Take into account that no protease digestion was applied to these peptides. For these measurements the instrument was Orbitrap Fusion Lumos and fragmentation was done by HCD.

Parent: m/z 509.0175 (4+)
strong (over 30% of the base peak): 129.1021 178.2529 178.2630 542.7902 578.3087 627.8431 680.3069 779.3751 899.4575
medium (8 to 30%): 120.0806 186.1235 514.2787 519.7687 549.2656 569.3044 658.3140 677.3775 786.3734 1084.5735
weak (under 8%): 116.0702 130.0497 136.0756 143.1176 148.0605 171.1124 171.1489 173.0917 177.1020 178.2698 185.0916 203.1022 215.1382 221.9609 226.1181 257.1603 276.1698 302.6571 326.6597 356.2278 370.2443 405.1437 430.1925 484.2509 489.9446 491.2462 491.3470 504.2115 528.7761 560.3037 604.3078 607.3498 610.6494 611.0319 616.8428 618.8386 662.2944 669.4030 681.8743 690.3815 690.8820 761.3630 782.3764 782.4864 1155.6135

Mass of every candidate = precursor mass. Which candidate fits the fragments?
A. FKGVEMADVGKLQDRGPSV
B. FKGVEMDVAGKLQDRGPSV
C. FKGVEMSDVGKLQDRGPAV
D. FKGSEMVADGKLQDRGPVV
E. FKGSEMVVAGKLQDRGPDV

Choice E (FKGSEMVVAGKLQDRGPDV). Matched b and y ions per candidate: 1 for A, 1 for B, 3 for C, 6 for D and 14 for E.

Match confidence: 99%
Annotation: 658.3140 (y6) | 786.3734 (y7) | 899.4575 (y8) | 514.2787 (y9^2) | 1084.5735 (y10) | 542.7902 (y10^2) | 1155.6135 (y11) | 578.3087 (y11^2) | 627.8431 (y12^2) | 677.3775 (y13^2) | 276.1698 (b2) | 549.2656 (b5) | 680.3069 (b6) | 779.3751 (b7) | 569.3044 (y11-H2O^2) | 618.8386 (y12-H2O^2) | 662.2944 (b6-H2O) | 761.3630 (b7-H2O) | 143.1176 (internal VA-CO) | 171.1124 (internal VA) | 186.1235 (internal KG) | 257.1603 (internal AGK) | 356.2278 (internal VAGK) | 370.2443 (internal KLQ) | 405.1437 (internal GSEM) | 120.0806 (imm F)